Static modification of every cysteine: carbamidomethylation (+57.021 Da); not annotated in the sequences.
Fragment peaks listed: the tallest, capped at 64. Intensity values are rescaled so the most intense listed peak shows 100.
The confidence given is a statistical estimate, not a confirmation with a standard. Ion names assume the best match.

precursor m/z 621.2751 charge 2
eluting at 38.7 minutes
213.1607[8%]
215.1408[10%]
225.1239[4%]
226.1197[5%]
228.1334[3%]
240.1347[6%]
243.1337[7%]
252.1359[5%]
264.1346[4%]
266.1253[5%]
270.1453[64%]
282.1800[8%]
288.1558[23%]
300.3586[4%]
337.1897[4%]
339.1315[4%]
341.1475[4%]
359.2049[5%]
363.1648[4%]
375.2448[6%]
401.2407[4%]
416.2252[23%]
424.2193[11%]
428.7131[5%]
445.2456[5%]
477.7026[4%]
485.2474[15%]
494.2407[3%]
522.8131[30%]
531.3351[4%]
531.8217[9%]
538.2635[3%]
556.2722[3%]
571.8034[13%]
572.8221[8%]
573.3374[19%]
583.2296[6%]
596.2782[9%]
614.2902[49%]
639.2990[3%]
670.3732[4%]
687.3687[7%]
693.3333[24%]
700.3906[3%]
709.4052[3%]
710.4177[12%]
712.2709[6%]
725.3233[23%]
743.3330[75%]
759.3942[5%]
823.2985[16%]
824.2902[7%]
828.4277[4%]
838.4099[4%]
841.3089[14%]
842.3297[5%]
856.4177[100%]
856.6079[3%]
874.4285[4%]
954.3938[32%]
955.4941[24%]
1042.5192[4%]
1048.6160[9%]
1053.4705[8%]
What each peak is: y8-H3PO4 856.4177; y7-H3PO4 743.3330; b3-H2O 270.1453; y6-H3PO4 614.2902; y8 954.3938; y9-H3PO4 955.4941; y4 416.2252; b3 288.1558; y7-H2O 823.2985; y5-H3PO4 485.2474; y7 841.3089; LE-CO internal 215.1408; VL internal 213.1607; y9 1053.4705; LE internal 243.1337; y7-NH3 824.2902; y5 583.2296; y6 712.2709; y8-H3PO4++ 428.7131; y3 359.2049; y10-H3PO4 1042.5192; y8++ 477.7026; LE-H2O internal 225.1239; b4 401.2407
Peptide matches: {"TSVLEES(+79.97)GPSR": "99%"}
Chemical formula: C47H81N14O23P | Calculated mass: 1240.5337 Da | Matched intensity: 64% | Backbone bonds with an ion: 7 of 10 | Protein match: Centromere protein C (CENPC, Q03188) | Taxon: Homo sapiens | Residues the ladder does not order: T1-S2, P9-R11

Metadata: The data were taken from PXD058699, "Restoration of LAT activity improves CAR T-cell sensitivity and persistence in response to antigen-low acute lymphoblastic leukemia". The sample analysed here came from Homo sapiens. Recorded for this sample: strain: Jurkat (CD22BBz CAR clone) co-incubated with NALM6; material: cells; time: 15 min co-incubation; extract: phosphopeptides (TiO2 and Fe-NTA enrichment); fraction: high pH fraction 6. The peptides come from proteins digested with trypsin. MS/MS on Q Exactive HF-X, fragmentation by HCD.